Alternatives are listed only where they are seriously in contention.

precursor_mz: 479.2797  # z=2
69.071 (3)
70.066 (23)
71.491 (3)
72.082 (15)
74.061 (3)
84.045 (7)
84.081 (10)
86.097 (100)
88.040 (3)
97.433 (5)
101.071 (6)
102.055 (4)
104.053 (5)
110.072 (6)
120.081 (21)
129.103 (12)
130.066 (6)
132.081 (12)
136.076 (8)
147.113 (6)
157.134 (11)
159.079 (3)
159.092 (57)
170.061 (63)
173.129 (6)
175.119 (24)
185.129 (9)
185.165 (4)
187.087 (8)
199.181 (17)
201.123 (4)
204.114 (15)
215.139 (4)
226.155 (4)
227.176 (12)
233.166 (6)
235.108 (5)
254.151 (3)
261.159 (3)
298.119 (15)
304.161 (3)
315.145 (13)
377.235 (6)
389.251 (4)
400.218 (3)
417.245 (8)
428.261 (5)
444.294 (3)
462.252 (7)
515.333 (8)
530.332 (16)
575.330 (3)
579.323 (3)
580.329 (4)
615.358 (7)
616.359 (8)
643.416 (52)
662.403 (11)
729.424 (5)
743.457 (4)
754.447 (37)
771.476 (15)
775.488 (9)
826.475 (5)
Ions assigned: 175.12 y1 +R | 304.16 y2 +E | 417.25 y3 +L | 530.33 y4 +L | 643.42 y5 +L | 771.48 y6 +Q | 315.15 b2 +WQ | 400.22 y3-NH3 | 754.45 y6-NH3 | 377.24 y6-H2O++ | 298.12 b2-NH3 | 199.18 int(LL-CO) | 227.18 int(LL) | 84.05 imm(E-H2O) | 86.10 imm(L/I) | 101.07 imm(Q) | 102.06 imm(E) | 159.09 imm(W)
Putative peptide: WQLLLER
Certainty: 0.99
Calculated mass: 956.5444 Da
Bonds covered: 6 of 6
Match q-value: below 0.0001
Protein: Meiosis-specific with OB domain-containing protein (Meiob, Q9D513)
Protein positions: 422-428
Neutral mass: 956.545 Da
Residues whose order the peaks leave open: none

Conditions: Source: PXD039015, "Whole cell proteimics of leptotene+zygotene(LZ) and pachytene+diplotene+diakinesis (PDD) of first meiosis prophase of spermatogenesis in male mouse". The sample material stems from Mus musculus. Digestion was done with trypsin. Instrument: Q Exactive Plus (fragmentation by HCD).